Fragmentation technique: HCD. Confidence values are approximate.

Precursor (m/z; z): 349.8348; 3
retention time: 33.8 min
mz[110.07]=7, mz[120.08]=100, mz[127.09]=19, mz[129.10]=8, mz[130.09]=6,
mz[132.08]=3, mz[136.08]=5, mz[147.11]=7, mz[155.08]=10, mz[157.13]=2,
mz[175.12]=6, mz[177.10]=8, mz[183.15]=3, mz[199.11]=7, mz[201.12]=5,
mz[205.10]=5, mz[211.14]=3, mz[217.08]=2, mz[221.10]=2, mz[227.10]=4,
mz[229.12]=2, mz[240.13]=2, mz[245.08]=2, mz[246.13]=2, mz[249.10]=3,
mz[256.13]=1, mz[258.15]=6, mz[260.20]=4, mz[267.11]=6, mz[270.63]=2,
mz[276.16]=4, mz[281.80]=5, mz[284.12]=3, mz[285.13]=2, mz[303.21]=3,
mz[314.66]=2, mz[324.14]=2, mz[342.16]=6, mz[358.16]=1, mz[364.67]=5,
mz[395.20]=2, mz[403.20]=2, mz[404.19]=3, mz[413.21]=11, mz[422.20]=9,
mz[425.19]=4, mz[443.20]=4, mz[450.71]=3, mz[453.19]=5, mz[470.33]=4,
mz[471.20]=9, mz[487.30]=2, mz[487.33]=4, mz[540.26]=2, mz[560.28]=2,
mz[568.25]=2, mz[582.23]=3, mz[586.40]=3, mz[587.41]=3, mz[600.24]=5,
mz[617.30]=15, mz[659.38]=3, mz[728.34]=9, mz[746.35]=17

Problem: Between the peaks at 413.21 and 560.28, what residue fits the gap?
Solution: Taking the difference yields 147.07, in agreement with phenylalanine (F), residue mass 147.07.

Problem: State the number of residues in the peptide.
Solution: Its length is 9 residues.

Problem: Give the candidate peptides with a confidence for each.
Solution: FGPEGFHEK
Estimated probability: 0.99
Alternatives: none

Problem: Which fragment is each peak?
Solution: {"imm. H": 110.07, "imm. F": 120.08, "internal GP-CO": 127.09, "y1-H2O": 129.10, "y1-NH3": 130.09, "y1": 147.11, "internal GP": 155.08, "a2": 177.10, "internal PE-CO": 199.11, "b2": 205.10, "internal PE": 227.10, "internal HE-H2O": 249.10, "y2-H2O": 258.15, "internal HE": 267.11, "y2": 276.16, "y7 3+": 281.80, "internal GPE": 284.12, "internal FH": 285.13, "internal GFH": 342.16, "y6-H2O 2+": 364.67, "y3-H2O": 395.20, "y3": 413.21, "y7 2+": 422.20, "y8 2+": 450.71, "internal EGFH": 471.20, "y4": 560.28, "internal PEGFH": 568.25, "y5": 617.30, "y6-H2O": 728.34, "y6": 746.35}